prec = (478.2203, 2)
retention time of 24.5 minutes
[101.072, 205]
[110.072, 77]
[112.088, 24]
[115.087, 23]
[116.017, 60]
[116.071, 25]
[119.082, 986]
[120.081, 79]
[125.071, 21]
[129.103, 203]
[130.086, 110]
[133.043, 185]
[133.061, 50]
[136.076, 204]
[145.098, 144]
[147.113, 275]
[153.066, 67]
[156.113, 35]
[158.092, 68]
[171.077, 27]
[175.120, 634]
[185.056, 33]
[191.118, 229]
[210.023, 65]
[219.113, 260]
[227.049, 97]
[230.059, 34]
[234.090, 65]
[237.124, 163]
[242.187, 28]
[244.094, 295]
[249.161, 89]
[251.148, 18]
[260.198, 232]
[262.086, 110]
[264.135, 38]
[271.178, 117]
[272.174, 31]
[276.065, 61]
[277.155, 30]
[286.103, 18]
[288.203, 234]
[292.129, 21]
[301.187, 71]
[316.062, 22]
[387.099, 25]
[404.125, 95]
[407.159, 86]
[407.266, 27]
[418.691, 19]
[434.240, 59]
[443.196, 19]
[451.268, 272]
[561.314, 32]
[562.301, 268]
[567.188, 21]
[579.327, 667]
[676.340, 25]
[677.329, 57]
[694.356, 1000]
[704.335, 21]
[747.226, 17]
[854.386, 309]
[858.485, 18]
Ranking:
1. TC[Carbamidomethyl]DQYIR (prob. 99%)
Mods: carbamidomethylation on C2
Theoretical neutral mass: 954.4229 Da
Explained intensity: 59%
Stretches of unproven order: none
Assigned peaks: y1 (175.120); y2 (288.203); y3 (451.268); y4 (579.327); y5 (694.356); y6 (854.386); b2 (262.086); y1-NH3 (158.092); y2-NH3 (271.178); y3-NH3 (434.240); y4-H2O (561.314); y4-NH3 (562.301); y5-H2O (676.340); y5-NH3 (677.329); y6-H2O²⁺ (418.691); a2 (234.090); int(DQ) (244.094); int(YI-CO) (249.161); int(QY-CO) (264.135); int(C[Carbamidomethyl]D) (276.065); int(YI) (277.155); int(QY) (292.129); int(C[Carbamidomethyl]DQ) (404.125); int(DQY) (407.159); int(C[Carbamidomethyl]DQY) (567.188); Imm-Q (101.072); Imm-R-NH3 (112.088); Imm-C(cam) (133.043); Imm-Y (136.076)

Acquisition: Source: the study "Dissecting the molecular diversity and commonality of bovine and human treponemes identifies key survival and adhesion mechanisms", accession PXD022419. Proteins were subjected to digestion with trypsin. What were the spectra measured on? Q Exactive.